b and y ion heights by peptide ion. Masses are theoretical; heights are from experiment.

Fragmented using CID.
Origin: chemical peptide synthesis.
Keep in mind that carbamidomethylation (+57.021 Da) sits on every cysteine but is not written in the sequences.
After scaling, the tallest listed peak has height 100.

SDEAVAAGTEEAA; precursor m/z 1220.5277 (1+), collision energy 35
picco 573.251: 4 b(6)
picco 577.246: 2 y(6)
picco 644.289: 10 b(7)
picco 648.284: 10 y(7)
picco 701.310: 8 b(8)
picco 719.321: 20 y(8)
picco 802.358: 8 b(9)
picco 818.389: 3 y(9)
picco 889.426: 1 y(10)
picco 931.400: 16 b(10)
picco 1060.443: 48 b(11)
picco 1131.480: 100 b(12)
picco 1133.496: 1 y(12)

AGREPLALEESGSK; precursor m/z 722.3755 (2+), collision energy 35
picco 234.145: 9 y(2)
picco 285.167: 17 b(3)
picco 291.166: 15 y(3)
picco 348.195: 4 b(7)^2
picco 378.198: 57 y(4)
picco 404.737: 4 b(8)^2
picco 414.210: 23 b(4)
picco 469.259: 6 b(9)^2
picco 507.241: 47 y(5)
picco 511.262: 4 b(5)
picco 533.780: 4 b(10)^2
picco 577.296: 4 b(11)^2
picco 605.807: 4 b(12)^2
picco 624.346: 34 b(6)
picco 636.284: 49 y(6)
picco 649.323: 9 b(13)^2
picco 658.346: 15 y(12)^2
picco 686.857: 13 y(13)^2
picco 695.383: 62 b(7)
picco 749.368: 38 y(7)
picco 808.468: 77 b(8)
picco 820.405: 38 y(8)
picco 933.489: 4 y(9)
picco 937.510: 96 b(9)
picco 1030.542: 68 y(10)
picco 1066.553: 100 b(10)
picco 1153.585: 26 b(11)
picco 1159.584: 17 y(11)
picco 1210.606: 30 b(12)
picco 1297.638: 34 b(13)
picco 1315.685: 19 y(12)

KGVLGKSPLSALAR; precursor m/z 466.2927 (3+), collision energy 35
picco 175.119: 6 y(1)
picco 186.124: 4 b(2)
picco 199.642: 2 b(4)^2
picco 215.642: 3 y(4)^2
picco 246.156: 4 y(2)
picco 259.158: 1 y(5)^2
picco 285.192: 2 b(3)
picco 292.200: 2 b(6)^2
picco 315.700: 2 y(6)^2
picco 335.716: 4 b(7)^2
picco 359.240: 12 y(3)
picco 364.227: 51 y(7)^2
picco 384.242: 5 b(8)^2
picco 398.276: 26 b(4)
picco 407.743: 11 y(8)^2
picco 430.277: 17 y(4)
picco 440.784: 25 b(9)^2
picco 455.298: 39 b(5)
picco 471.790: 2 y(9)^2
picco 484.300: 6 b(10)^2
picco 500.301: 12 y(10)^2
picco 517.309: 60 y(5)
picco 519.819: 5 b(11)^2
picco 556.843: 15 y(11)^2
picco 576.361: 6 b(12)^2
picco 583.393: 29 b(6)
picco 606.377: 13 y(12)^2
picco 611.880: 3 b(13)^2
picco 630.393: 12 y(6)
picco 634.888: 100 y(13)^2
picco 670.425: 22 b(7)
picco 727.446: 20 y(7)
picco 767.477: 2 b(8)
picco 814.478: 10 y(8)
picco 999.595: 1 y(10)

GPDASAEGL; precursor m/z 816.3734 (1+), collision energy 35
picco 270.108: 6 b(3)
picco 341.146: 11 b(4)
picco 428.178: 13 b(5)
picco 476.235: 13 y(5)
picco 499.215: 27 b(6)
picco 547.272: 15 y(6)
picco 628.257: 100 b(7)
picco 662.299: 3 y(7)
picco 685.279: 28 b(8)

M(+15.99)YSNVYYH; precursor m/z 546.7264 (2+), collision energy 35
picco 156.077: 2 y(1)
picco 311.106: 44 b(2)
picco 319.140: 21 y(2)
picco 348.161: 4 y(5)^2
picco 391.677: 4 y(6)^2
picco 398.138: 19 b(3)
picco 482.203: 90 y(3)
picco 512.181: 10 b(4)
picco 581.272: 13 y(4)
picco 611.249: 35 b(5)
picco 695.315: 38 y(5)
picco 774.313: 8 b(6)
picco 782.347: 100 y(6)
picco 937.376: 8 b(7)
picco 945.410: 6 y(7)

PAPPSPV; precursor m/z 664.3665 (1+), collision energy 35
picco 215.139: 88 y(2)
picco 266.150: 62 b(3)
picco 302.171: 14 y(3)
picco 363.203: 15 b(4)
picco 399.224: 100 y(4)
picco 450.235: 85 b(5)
picco 496.277: 12 y(5)
picco 547.287: 23 b(6)
picco 567.314: 74 y(6)

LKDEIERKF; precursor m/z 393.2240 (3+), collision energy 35
picco 166.086: 11 y(1)
picco 225.645: 11 y(3)^2
picco 242.186: 8 b(2)
picco 243.632: 2 b(4)^2
picco 294.181: 1 y(2)
picco 346.708: 33 y(5)^2
picco 357.213: 9 b(3)
picco 364.695: 2 b(6)^2
picco 411.229: 14 y(6)^2
picco 442.745: 2 b(7)^2
picco 450.282: 13 y(3)
picco 468.743: 100 y(7)^2
picco 486.256: 8 b(4)
picco 506.793: 15 b(8)^2
picco 532.790: 98 y(8)^2
picco 579.325: 8 y(4)
picco 692.409: 3 y(5)
picco 728.383: 2 b(6)
picco 821.452: 1 y(6)
picco 936.479: 1 y(7)

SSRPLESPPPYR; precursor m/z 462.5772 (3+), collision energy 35
picco 266.648: 5 y(4)^2
picco 315.174: 100 y(5)^2
picco 331.172: 1 b(3)
picco 335.680: 13 b(6)^2
picco 358.690: 42 y(6)^2
picco 379.196: 37 b(7)^2
picco 423.211: 1 y(7)^2
picco 428.225: 38 b(4)
picco 435.235: 7 y(3)
picco 476.248: 5 b(9)^2
picco 532.288: 45 y(4)
picco 541.309: 3 b(5)
picco 606.330: 4 y(10)^2
picco 629.341: 23 y(5)
picco 670.352: 21 b(6)
picco 716.373: 7 y(6)
picco 757.384: 37 b(7)

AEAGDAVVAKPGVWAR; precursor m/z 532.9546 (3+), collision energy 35
picco 201.087: 15 b(2)
picco 272.124: 3 b(3)
picco 343.193: 4 y(6)^2
picco 407.240: 3 y(7)^2
picco 432.235: 1 y(3)
picco 442.759: 6 y(8)^2
picco 444.173: 2 b(5)
picco 456.743: 3 b(10)^2
picco 492.293: 9 y(9)^2
picco 505.269: 2 b(11)^2
picco 515.210: 7 b(6)
picco 541.827: 8 y(10)^2
picco 577.346: 5 y(11)^2
picco 614.278: 3 b(7)
picco 634.859: 7 y(12)^2
picco 663.370: 41 y(13)^2
picco 685.378: 8 y(6)
picco 698.888: 100 y(14)^2
picco 713.346: 2 b(8)
picco 763.410: 4 y(15)^2
picco 784.384: 2 b(9)
picco 912.479: 1 b(10)

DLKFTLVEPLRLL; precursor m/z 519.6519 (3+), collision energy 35
picco 201.147: 3 y(3)^2
picco 229.118: 6 b(2)
picco 245.186: 3 y(2)
picco 306.216: 86 y(5)^2
picco 357.213: 6 b(3)
picco 359.710: 1 b(6)^2
picco 370.737: 16 y(6)^2
picco 401.287: 5 y(3)
picco 409.245: 36 b(7)^2
picco 420.271: 14 y(7)^2
picco 473.766: 100 b(8)^2
picco 476.813: 3 y(8)^2
picco 504.282: 10 b(4)
picco 514.371: 6 y(4)
picco 578.834: 1 b(10)^2
picco 600.871: 1 y(10)^2
picco 605.329: 2 b(5)
picco 611.424: 90 y(5)
picco 656.885: 2 b(11)^2
picco 664.919: 7 y(11)^2
picco 713.427: 8 b(12)^2
picco 718.413: 25 b(6)
picco 721.461: 1 y(12)^2
picco 740.466: 20 y(6)
picco 817.482: 20 b(7)
picco 839.535: 1 y(7)
picco 946.524: 23 b(8)

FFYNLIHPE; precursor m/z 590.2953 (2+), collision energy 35
picco 245.113: 12 y(2)
picco 295.144: 52 b(2)
picco 382.172: 33 y(3)
picco 443.227: 36 y(7)^2
picco 458.207: 9 b(3)
picco 468.242: 9 b(7)^2
picco 495.256: 42 y(4)
picco 516.761: 6 y(8)^2
picco 572.250: 61 b(4)
picco 608.340: 9 y(5)
picco 685.334: 15 b(5)
picco 722.383: 18 y(6)
picco 798.419: 21 b(6)
picco 885.446: 100 y(7)
picco 935.477: 12 b(7)